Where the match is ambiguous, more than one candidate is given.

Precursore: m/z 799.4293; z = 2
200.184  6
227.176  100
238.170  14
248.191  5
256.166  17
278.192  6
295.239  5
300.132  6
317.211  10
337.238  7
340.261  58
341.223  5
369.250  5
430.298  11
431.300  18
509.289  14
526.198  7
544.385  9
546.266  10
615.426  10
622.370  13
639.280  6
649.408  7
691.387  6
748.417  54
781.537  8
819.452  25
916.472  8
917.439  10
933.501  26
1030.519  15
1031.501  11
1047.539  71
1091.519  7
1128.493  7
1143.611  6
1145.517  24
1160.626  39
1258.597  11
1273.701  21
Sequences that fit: {"LLLINNAGS(ph)LGDVSK(+4)": "99%"}
Modified residues: phosphorylation on S9 and a SILAC label on K15; Chemical formula: C66H113[2H]4N18O25P; Mass error: +0.9 ppm; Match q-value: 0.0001; Species: Homo sapiens; Order taken from the database: A7-S9, G11-D12, S14-K15
Fragment assignments: y(2) (238.170); y(3) (337.238); y(5) (509.289); y(6) (622.370); y(9) (917.439); y(11) (1145.517); y(12) (1258.597); b(2) (227.176); b(3) (340.261); y(7)-H3PO4 (691.387); y(8)-H3PO4 (748.417); y(9)-H3PO4 (819.452); y(10)-H3PO4 (933.501); y(11)-H3PO4 (1047.539); y(11)-NH3 (1128.493); y(12)-H3PO4 (1160.626); y(13)-H3PO4 (1273.701); internal NNA (300.132)

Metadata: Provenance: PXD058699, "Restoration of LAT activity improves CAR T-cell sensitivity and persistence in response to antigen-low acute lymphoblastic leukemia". The origin of the sample is Homo sapiens. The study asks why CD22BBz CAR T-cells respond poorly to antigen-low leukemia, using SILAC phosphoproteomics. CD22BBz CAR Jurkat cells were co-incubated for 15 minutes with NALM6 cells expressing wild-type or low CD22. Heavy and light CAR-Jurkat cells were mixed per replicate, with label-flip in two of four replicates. Enzyme: trypsin. Spectra were acquired on Q Exactive HF-X. Fragment m/z values are singly charged equivalents where a charge could be assigned, and as recorded otherwise.